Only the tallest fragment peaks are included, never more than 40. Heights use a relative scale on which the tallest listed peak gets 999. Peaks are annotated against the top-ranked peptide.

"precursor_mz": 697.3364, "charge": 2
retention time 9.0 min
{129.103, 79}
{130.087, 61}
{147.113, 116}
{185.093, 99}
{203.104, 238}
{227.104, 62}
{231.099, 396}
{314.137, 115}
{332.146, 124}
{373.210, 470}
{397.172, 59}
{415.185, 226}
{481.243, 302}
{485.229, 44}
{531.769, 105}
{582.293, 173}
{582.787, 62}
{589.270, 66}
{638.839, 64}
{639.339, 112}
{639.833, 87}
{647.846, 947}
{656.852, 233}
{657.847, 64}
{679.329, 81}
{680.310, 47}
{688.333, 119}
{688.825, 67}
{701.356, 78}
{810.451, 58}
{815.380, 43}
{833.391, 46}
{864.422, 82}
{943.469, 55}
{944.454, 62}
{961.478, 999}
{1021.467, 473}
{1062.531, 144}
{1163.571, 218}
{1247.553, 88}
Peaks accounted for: 147.11 is y1 +K, 373.21 is y3 +PE, 701.36 is y6 +GRD, 864.42 is y7 +Y, 961.48 is y8 +P, 481.24 is y8²⁺, 1062.53 is y9 +T, 531.77 is y9²⁺, 1163.57 is y10 +T, 582.29 is y10²⁺, 231.10 is b2 +TE, 332.15 is b3 +T, 1021.47 is b9, 1247.55 is b11 +PE, 129.10 is y1-H2O, 130.09 is y1-NH3, 943.47 is y8-H2O, 944.45 is y8-NH3, 314.14 is b3-H2O, 415.19 is b4-H2O, 203.10 is a2, 688.33 is precursor-H2O²⁺, 688.83 is precursor-NH3²⁺, 227.10 is PE internal
Ranked matches:
1) TETTPYGRDPEK (very high, 99%)
Theoretical neutral mass: 1392.6521 Da | Error: +4.4 ppm | Explained intensity: 70% | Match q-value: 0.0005 | Order not fixed by the main ion series: T1-E2, G7-D9, P10-E11

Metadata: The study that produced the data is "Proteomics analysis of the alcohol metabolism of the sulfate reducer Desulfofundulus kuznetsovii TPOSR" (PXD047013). Derived from Desulfofundulus sp. TPOSR. The sample: strain: TPOSR (DSM 110707); genome: GCF_011393055.1; material: cells; time: mid-exponential phase. Cleaved with trypsin. Acquisition details: instrument Orbitrap Exploris 480, fragmentation HCD.